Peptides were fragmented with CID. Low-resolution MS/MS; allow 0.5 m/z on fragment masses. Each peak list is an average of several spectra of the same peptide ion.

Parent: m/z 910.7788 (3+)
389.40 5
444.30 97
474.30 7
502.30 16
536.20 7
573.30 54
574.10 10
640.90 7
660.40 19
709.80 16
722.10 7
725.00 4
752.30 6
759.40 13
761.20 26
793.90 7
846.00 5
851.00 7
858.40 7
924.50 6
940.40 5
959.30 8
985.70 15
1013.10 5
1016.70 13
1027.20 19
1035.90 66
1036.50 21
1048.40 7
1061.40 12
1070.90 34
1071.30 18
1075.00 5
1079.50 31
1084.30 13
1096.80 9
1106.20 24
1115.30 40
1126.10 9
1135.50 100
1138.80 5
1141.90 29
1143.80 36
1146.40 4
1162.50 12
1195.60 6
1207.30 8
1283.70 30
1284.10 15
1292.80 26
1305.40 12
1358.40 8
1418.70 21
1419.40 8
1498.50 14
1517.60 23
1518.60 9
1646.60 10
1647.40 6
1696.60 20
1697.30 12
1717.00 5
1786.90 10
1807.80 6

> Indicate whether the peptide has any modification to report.
Yes, it has carbamidomethylation on C16.

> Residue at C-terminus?
The residue is lysine (K).

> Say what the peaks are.
y4 (444.30) | y6 +SE (660.40) | y8 +YT (924.50) | y19++ (1115.30) | y21++ +AL (1207.30) | b5 (502.30) | b13 (1418.70) | b13++ (709.80) | b14++ +V (759.40) | b17++ +EC(cam)Y (985.70) | b18++ +T (1035.90) | b20++ +SE (1143.80) | b23++ +PSL (1292.80) | y10-H2O (1195.60) | y19-H2O++ (1106.20) | y20-H2O++ (1162.50) | b18-H2O++ (1027.20) | b20-H2O++ (1135.50) | a5 (474.30) | y5 or b6 (573.30) | y18++ or b19++ (1079.50)

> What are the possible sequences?
FGLALAPDEIDYLVEC(cam)YTSEPSLK
P(correct): 99%